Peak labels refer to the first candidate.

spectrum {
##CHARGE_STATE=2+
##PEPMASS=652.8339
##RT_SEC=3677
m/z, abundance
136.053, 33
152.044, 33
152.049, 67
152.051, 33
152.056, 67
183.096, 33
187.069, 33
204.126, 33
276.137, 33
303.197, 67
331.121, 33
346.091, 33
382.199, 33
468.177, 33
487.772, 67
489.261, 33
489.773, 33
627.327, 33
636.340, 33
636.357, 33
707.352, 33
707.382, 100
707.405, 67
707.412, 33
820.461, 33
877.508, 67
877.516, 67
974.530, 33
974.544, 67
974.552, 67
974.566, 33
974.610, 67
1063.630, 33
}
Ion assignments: 303.20 y3, 489.26 y5, 636.34 y6, 707.38 y7, 820.46 y8, 974.53 y10, 487.77 y10²⁺, 331.12 b3, 468.18 b5-NH3, 276.14 int AFG
Interpretation: SENPGIAFGEVGK (prob. 99%)
Elemental formula: C57H89N15O20 | Calculated mass: 1303.6408 Da | Error: +9.5 ppm | Share of listed intensity explained: 31% | Cleavages seen: 6 of 12 | Residues whose order the peaks leave open: S1-N3, P4-G5, G9-E10, V11-K13

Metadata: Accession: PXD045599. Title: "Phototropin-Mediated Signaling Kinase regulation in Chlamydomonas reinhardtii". Sampled organism(s): Chlamydomonas reinhardtii. The sample was digested using trypsin. Note that the instrument was TripleTOF 5600.